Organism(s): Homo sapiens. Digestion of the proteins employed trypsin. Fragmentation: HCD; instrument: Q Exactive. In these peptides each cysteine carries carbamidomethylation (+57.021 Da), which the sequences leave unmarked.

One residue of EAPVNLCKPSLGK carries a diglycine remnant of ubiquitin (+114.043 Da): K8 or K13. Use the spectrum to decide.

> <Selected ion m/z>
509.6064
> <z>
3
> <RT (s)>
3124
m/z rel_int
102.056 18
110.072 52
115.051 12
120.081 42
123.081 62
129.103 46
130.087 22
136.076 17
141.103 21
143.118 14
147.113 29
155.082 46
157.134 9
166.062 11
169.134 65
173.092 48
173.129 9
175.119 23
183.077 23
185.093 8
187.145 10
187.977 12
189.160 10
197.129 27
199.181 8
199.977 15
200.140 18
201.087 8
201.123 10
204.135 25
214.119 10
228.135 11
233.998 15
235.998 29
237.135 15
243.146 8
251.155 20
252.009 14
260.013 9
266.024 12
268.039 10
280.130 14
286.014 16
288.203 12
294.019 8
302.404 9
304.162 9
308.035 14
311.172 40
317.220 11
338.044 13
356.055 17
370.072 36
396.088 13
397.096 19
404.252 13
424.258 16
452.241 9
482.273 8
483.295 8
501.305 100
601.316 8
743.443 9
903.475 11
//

The site that agrees with y1+ at 147.113, y2+ at 204.135 and y5+ at 501.305 is K8 and not K13. So it is K8: EAPVNLCK(+114.04)PSLGK.

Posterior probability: 0.99
Fragment ions: a1+ 102.06 | y1-H2O+ 129.10 | y1-NH3+ 130.09 | y1+ 147.11 | a2+ 173.09 | b2-H2O+ 183.08 | b2+ 201.09 | y2+ 204.14 | y5++ 251.16 | b3-H2O+ 280.13 | internal-PVN 311.17 | y3+ 317.22 | y4+ 404.25 | internal-PVNL 424.26 | y7++ 452.24 | y5-H2O+ 483.30 | y5+ 501.31 | y6+ 743.44 | y7+ 903.48